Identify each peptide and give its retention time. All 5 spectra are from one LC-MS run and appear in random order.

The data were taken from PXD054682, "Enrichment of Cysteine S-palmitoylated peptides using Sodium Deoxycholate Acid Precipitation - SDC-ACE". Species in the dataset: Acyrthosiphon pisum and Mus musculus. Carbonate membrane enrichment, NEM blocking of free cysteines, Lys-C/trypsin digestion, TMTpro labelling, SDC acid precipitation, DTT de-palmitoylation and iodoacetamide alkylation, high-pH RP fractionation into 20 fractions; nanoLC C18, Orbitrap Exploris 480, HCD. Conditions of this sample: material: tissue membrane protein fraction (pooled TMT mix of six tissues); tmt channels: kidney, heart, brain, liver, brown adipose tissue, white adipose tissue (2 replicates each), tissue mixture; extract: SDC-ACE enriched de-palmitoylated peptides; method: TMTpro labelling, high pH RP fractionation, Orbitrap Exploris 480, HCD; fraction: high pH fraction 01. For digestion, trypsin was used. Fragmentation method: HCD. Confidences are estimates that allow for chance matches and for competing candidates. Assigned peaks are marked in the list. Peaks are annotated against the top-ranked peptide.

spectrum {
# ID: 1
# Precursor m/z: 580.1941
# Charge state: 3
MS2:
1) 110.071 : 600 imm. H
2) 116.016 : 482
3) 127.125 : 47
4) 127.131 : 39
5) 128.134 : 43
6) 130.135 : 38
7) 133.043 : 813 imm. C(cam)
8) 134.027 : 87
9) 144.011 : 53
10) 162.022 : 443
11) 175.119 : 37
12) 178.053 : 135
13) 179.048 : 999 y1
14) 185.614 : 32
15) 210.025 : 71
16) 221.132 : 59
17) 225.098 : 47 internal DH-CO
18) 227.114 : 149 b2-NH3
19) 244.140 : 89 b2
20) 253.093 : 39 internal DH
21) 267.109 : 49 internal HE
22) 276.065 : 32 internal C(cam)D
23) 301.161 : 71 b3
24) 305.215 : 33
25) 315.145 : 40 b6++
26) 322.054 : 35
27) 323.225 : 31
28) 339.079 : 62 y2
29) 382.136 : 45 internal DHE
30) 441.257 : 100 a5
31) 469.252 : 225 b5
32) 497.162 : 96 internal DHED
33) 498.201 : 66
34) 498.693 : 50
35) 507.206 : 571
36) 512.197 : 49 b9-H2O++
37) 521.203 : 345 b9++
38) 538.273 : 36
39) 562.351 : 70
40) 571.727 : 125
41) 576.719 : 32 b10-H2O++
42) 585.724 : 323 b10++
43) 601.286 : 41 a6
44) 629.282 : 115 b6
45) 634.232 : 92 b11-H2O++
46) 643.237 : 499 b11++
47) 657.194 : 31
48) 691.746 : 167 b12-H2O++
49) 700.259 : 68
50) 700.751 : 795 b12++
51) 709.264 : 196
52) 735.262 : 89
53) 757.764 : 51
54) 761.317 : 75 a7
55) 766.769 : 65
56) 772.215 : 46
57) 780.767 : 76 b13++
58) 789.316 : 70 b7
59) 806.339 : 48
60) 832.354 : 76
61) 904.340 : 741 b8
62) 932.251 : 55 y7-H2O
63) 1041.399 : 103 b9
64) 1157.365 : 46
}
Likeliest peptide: SRGPAC(cam)C(cam)DHEDDC(cam)C(cam)
How sure: high
RT: 16.7 min

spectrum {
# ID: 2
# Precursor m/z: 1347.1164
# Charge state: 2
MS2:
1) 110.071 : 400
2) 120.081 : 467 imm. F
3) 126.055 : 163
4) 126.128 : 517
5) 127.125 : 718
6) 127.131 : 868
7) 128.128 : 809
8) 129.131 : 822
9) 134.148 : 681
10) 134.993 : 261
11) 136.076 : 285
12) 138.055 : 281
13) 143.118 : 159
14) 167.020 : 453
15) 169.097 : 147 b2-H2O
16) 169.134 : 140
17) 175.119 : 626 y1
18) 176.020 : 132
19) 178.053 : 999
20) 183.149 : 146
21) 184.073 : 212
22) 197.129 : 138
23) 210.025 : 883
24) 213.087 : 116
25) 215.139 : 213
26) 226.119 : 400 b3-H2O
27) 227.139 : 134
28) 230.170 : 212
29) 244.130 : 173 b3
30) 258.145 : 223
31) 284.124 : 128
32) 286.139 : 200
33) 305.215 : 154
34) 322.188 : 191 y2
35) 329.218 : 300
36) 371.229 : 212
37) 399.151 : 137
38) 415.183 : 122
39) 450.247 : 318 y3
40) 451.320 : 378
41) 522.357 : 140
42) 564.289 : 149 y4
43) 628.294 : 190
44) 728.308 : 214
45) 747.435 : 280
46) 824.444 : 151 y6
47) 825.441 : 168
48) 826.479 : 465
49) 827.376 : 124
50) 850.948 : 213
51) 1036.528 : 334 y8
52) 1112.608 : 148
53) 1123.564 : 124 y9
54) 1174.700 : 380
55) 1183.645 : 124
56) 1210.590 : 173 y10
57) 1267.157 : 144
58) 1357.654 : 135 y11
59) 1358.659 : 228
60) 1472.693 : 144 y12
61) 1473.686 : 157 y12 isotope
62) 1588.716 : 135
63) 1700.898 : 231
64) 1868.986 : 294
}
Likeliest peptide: VSGILFNDEMDDFSSPN(deam)FINQFR
How sure: high
RT: 90.4 min

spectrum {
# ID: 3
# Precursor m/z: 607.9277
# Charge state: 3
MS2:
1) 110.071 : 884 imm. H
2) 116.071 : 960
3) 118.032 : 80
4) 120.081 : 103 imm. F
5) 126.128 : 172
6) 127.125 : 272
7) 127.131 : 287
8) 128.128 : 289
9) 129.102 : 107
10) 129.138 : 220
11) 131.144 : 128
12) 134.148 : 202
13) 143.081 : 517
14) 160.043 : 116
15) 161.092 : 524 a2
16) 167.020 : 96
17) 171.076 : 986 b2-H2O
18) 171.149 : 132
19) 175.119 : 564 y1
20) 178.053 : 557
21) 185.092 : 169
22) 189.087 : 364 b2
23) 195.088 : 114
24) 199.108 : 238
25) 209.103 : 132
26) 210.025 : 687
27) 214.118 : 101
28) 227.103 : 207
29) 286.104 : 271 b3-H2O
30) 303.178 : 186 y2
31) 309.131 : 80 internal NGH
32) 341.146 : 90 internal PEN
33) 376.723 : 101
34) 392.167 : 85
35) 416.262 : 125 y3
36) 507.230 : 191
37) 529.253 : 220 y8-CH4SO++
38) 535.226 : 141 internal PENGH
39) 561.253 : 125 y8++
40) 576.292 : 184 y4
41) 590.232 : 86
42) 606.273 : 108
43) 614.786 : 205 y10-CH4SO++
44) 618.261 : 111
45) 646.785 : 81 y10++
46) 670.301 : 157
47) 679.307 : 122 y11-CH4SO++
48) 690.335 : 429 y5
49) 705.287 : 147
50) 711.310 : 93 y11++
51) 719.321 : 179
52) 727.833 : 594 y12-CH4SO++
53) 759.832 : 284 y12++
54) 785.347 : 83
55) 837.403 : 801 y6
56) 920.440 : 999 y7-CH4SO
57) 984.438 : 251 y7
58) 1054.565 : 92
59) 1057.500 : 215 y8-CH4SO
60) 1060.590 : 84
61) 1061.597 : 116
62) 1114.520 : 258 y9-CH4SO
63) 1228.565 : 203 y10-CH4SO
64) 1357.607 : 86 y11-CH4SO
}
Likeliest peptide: STDPENGHM(ox)FNC(cam)IQR
How sure: high
RT: 37.4 min

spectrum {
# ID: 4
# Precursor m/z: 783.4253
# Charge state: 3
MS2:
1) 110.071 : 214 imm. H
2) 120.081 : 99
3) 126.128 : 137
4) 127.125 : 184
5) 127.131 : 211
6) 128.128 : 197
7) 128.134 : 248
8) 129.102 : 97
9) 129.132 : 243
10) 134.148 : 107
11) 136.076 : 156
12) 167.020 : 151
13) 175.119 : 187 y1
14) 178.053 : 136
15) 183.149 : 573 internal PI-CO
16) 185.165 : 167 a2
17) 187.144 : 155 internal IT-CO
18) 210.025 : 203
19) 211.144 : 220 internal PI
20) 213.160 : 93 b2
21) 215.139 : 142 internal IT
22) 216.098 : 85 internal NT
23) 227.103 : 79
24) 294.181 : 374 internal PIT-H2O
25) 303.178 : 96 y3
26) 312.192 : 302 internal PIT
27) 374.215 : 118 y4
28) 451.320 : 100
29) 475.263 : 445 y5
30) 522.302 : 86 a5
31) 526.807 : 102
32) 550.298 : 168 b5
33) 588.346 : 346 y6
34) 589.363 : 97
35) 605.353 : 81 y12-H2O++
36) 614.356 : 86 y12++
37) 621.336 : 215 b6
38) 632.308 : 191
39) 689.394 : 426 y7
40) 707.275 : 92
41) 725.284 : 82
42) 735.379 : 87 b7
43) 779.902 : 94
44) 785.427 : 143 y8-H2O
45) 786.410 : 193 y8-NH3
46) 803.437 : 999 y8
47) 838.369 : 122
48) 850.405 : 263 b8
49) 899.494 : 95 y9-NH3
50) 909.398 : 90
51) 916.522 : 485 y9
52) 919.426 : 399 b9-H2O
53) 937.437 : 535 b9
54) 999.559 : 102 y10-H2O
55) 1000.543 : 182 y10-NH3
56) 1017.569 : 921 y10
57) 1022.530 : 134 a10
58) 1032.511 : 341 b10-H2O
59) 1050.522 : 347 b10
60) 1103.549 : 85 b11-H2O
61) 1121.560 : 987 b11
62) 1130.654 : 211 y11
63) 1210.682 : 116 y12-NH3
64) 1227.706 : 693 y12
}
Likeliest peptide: VIAEHANDSLAPITLNTITAAGR
How sure: high
RT: 74.9 min

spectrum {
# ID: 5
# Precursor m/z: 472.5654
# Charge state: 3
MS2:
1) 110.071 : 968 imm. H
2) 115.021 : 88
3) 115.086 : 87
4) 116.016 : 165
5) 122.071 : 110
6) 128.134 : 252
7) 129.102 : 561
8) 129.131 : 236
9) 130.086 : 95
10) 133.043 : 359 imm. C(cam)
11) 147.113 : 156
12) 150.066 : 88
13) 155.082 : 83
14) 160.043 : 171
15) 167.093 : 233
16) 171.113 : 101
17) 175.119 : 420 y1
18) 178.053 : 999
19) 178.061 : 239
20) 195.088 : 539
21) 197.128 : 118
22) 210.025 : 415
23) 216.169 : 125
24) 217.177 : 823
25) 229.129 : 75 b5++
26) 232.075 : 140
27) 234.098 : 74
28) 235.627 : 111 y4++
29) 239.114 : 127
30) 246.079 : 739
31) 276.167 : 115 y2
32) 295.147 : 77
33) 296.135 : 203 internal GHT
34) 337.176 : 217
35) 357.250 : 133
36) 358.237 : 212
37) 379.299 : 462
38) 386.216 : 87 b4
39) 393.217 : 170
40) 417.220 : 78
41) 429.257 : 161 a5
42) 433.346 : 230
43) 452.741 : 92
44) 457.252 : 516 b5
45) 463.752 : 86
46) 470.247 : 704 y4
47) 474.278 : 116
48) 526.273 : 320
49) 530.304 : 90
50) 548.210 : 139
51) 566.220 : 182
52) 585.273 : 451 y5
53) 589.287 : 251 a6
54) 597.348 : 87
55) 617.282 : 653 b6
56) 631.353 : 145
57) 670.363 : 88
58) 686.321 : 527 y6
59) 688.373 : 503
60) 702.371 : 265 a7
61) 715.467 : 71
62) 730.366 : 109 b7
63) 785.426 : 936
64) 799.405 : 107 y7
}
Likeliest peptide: SRAAAC(cam)LTN(deam)GHTR
How sure: high
RT: 19.6 min